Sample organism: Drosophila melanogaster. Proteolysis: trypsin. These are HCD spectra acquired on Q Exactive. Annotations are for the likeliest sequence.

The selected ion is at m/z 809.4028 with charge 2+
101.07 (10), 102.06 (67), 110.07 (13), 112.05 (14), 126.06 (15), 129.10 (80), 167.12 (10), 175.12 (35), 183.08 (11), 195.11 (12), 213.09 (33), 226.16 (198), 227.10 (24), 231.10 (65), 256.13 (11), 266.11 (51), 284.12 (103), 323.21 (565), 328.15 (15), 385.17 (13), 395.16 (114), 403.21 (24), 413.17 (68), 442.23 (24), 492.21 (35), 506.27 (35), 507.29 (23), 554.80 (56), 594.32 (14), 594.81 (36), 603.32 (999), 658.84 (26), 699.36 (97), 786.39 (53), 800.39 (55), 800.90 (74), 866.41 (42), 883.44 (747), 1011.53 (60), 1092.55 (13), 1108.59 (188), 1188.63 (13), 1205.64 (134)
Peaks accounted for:
y1: 175.12
y3: 403.21
y6: 699.36
y7: 786.39
y8: 883.44
y8^2+: 442.23
y9: 1011.53
y9^2+: 506.27
y10: 1108.59
y10^2+: 554.80
y11: 1205.64
y11^2+: 603.32
b2: 183.08
b3: 284.12
b4: 413.17
y8-NH3: 866.41
y11-H2O^2+: 594.32
y11-NH3^2+: 594.81
y12-H2O^2+: 658.84
b3-H2O: 266.11
b4-H2O: 395.16
b5-H2O: 492.21
a3: 256.13
a4: 385.17
parent-H2O^2+: 800.39
parent-NH3^2+: 800.90
int PP-CO: 167.12
int PP: 195.11
int TE-H2O: 213.09
int PK: 226.16
int EP: 227.10
int TE: 231.10
int PPK: 323.21
int TEP: 328.15
int PPKPS: 507.29
Q immonium: 101.07
E immonium: 102.06
Candidates, best first:
1. (pyro)-QATEPPKPSPAQNNR | confident, 99%
Chemical formula: C68H108N22O24
Source protein: Exosome complex component 10 homolog (Rrp6, Q9VFF3)
Position in protein: 795-809
Organism: Drosophila melanogaster
Neutral mass: 1616.791 Da
Order not fixed by the main ion series: Q1-A2, P10-Q12